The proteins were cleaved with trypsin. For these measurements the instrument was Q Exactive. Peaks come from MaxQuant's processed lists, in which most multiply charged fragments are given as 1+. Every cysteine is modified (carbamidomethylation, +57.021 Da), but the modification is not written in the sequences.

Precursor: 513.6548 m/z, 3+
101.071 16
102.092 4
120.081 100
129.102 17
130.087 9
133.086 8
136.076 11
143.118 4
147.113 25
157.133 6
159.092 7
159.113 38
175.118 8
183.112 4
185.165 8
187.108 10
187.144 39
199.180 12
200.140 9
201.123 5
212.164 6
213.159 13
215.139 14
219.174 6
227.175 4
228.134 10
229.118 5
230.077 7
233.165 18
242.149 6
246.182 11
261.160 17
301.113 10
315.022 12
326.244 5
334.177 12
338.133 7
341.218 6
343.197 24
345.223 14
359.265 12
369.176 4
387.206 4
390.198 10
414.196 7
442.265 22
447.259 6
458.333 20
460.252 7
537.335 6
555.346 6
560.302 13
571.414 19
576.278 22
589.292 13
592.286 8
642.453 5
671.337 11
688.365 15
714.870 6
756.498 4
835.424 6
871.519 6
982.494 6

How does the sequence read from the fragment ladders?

Converting the precursor at m/z 513.6548 (3+) to neutral mass gives 1537.943 Da.

Stepping through the y ions from the C-terminus, beginning from water plus a proton (19.018):
y1 147.113: +128.095 = K
y2 246.182: +99.069 = V
y3 359.265: +113.083 = L/I
y4 458.333: +99.068 = V
y5 571.414: +113.081 = L/I
y6 642.453: +71.039 = A
y7 756.498: +114.045 = N
y8 871.519: +115.021 = D
Step from the last y ion to MH+: 667.43 = a gap, left open

Stepping through the b ions from the N-terminus, beginning from a proton (1.007):
b2 215.139: +214.132 = maybe L/I + T; order not shown
b3 343.197: +128.058 = Q
b4 442.265: +99.068 = V
b5 555.346: +113.081 = L/I

b 555.346 plus y 871.519 differs from the neutral mass plus two protons by 113.09 = L/I

Sequence with mass gaps: [214.132 Da]QVLLDNALVLVK. Read L as L or I.

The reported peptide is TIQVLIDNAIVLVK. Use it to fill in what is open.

214.132 = TI (calculated 214.132)
Its calculated mass is 1537.944 Da, and the precursor gives 1537.943.

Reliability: 99%
Peak labels: 101.07 imm. Q | 129.10 y(1)-H2O | 130.09 y(1)-NH3 | 147.11 y(1) | 187.14 a(2) | 215.14 b(2) | 246.18 y(2) | 301.11 internal-DNA | 326.24 internal-VLI | 341.22 internal-IQV | 343.20 b(3) | 359.27 y(3) | 414.20 internal-IDNA | 442.27 b(4) | 458.33 y(4) | 537.34 b(5)-H2O | 555.35 b(5) | 571.41 y(5) | 642.45 y(6) | 756.50 y(7) | 871.52 y(8)